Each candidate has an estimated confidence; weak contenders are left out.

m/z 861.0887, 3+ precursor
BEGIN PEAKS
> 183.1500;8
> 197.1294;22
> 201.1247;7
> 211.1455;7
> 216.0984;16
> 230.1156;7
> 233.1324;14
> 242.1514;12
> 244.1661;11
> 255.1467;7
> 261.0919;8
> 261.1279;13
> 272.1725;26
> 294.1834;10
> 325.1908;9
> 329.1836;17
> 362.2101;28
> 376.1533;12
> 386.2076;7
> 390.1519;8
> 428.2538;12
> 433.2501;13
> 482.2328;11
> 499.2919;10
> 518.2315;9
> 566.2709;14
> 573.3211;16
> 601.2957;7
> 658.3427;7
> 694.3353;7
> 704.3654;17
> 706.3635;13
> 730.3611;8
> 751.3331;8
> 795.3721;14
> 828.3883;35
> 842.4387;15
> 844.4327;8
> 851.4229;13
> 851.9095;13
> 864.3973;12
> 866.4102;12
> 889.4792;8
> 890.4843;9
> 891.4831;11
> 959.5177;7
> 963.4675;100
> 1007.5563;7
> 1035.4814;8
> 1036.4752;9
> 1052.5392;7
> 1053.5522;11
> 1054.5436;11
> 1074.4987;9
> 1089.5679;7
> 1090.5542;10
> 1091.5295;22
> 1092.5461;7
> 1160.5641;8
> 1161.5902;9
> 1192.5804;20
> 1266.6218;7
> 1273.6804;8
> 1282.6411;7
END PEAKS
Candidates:
#1 M(ox)LDFNNINGLQLTQPATQGGYGGR | good
Calculated mass: 2580.2391 Da; Precursor mass error: +2.0 ppm; Bond coverage: 10 of 23; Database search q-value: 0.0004; Source protein: Small ribosomal subunit protein eS17 (RpS17, Q5UAM5); Location: 108-131; Protein's organism: Bombyx mori; Order not shown by the fragments: M1-L2, F4-I7, N8-L12, G19-R24
Fragment matches: 566.2709 is y_6, 694.3353 is y_7, 795.3721 is y_8, 866.4102 is y_9, 963.4675 is y_10, 482.2328 is y_10^2+, 1091.5295 is y_11, 1192.5804 is y_12, 261.1279 is b_2, 376.1533 is b_3, 864.3973 is b_7, 1074.4987 is y_11-17, 197.1294 is b_2-64, 233.1324 is a_2

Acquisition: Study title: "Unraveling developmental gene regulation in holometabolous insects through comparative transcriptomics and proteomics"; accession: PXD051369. Species: Bombyx mori. Experimental condition: material: whole animal; time: pupa, day 3 post-pupation; stage: pupa. The proteins had been digested by trypsin. Mass spectrometer Orbitrap Exploris 480, fragmentation HCD.